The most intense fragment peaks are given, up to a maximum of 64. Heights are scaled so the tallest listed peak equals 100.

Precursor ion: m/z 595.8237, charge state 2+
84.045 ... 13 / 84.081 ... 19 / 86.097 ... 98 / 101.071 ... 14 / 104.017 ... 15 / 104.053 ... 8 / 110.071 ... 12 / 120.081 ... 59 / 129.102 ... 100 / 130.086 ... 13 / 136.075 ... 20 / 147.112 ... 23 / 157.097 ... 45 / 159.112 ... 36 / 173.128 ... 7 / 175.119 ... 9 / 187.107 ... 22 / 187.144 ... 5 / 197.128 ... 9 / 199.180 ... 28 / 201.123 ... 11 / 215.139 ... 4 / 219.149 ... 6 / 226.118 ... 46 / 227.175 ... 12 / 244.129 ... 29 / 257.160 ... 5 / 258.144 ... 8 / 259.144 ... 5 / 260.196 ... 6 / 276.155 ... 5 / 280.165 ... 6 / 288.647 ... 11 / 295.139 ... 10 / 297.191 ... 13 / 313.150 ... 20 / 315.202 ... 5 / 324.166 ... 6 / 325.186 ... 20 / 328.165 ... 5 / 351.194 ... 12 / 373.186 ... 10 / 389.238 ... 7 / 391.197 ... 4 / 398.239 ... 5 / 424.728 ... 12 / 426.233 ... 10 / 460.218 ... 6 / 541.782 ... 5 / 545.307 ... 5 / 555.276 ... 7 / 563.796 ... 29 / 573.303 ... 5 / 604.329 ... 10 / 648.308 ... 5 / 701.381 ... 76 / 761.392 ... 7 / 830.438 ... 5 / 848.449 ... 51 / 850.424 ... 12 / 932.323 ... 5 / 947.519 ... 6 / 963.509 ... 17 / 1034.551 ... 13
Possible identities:
1. GVSVFPSQIEK (prob. 99%)
Modified residues: none | Elemental formula: C54H87N13O17 | Calculated monoisotopic mass: 1189.6343 Da | Cleavages seen: 8 of 10 | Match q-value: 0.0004 | Observed mass: 1189.633 Da
Identified fragments: y1 = 147.112, y2 = 276.155, y3 = 389.238, y5 = 604.329, y6 = 701.381, y6++ = 351.194, y7 = 848.449, y7++ = 424.728, y8 = 947.519, y9 = 1034.551, b2 = 157.097, b3 = 244.129, y1-NH3 = 130.086, y2-H2O = 258.144, y7-H2O = 830.438, b3-H2O = 226.118, b4-H2O = 325.186, a2 = 129.102, VS-CO internal = 159.112, VS internal = 187.107, PSQ-H2O internal = 295.139, PSQ internal = 313.150, PSQI internal = 426.233, FPSQ internal = 460.218, PSQIE internal = 555.276, immonium E-H2O = 84.045, immonium K-NH3 = 84.081, immonium L/I = 86.097, immonium Q = 101.071, immonium F = 120.081

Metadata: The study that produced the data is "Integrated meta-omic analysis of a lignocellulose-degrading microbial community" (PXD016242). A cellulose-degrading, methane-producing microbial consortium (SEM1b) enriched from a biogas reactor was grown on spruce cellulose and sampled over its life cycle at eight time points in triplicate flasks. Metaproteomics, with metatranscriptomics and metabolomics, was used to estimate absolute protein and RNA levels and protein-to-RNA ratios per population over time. Recorded for this sample: organism: SEM1b microbial consortium (Ruminiclostridium thermocellum, Coprothermobacter proteolyticus, Methanothermobacter thermautotrophicus and others); material: cells from culture; medium: spruce cellulose medium; time: 18 h. Proteolytic enzyme: trypsin. Instrument = Q Exactive; fragmentation = HCD.